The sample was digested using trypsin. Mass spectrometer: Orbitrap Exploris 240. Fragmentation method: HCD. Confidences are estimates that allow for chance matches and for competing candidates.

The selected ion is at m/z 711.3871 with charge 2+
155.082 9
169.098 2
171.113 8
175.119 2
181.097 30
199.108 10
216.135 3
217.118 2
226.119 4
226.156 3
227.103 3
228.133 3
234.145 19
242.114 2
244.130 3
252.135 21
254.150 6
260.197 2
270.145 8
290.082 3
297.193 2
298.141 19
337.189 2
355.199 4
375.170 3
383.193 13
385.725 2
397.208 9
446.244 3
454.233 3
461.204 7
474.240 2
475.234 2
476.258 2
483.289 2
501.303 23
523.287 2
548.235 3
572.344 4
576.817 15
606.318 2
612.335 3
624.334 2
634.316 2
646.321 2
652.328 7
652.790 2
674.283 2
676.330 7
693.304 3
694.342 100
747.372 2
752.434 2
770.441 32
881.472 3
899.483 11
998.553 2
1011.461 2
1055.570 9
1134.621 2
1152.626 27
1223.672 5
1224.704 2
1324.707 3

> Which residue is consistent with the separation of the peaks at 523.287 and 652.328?
Taking the difference yields 129.041, in agreement with glutamate (E), residue mass 129.043.

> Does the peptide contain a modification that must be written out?
The answer is no.

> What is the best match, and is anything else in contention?
PTAPGVEPTAPGSLK, 99%

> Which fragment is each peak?
int(PG): 155.082
int(AP): 169.098
a2: 171.113
b2-H2O: 181.097
b2: 199.108
int(APG): 226.119
int(EP): 227.103
int(PGS): 242.114
b3-H2O: 252.135
int(PGV): 254.150
y2: 260.197
b3: 270.145
int(PGSL): 355.199
int(PGVE): 383.193
y8 2+: 385.725
y5-H2O: 483.289
y5: 501.303
b6: 523.287
y6: 572.344
y12 2+: 576.817
y13 2+: 612.335
a7: 624.334
b7-H2O: 634.316
b7: 652.328
y8-H2O: 752.434
y8: 770.441
y9-H2O: 881.472
y9: 899.483
y10: 998.553
y11: 1055.570
y12-H2O: 1134.621
y12: 1152.626
y13: 1223.672
y14: 1324.707

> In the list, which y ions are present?
y2, y5, y6, y8, y9, y10, y11, y12, y13 and y14.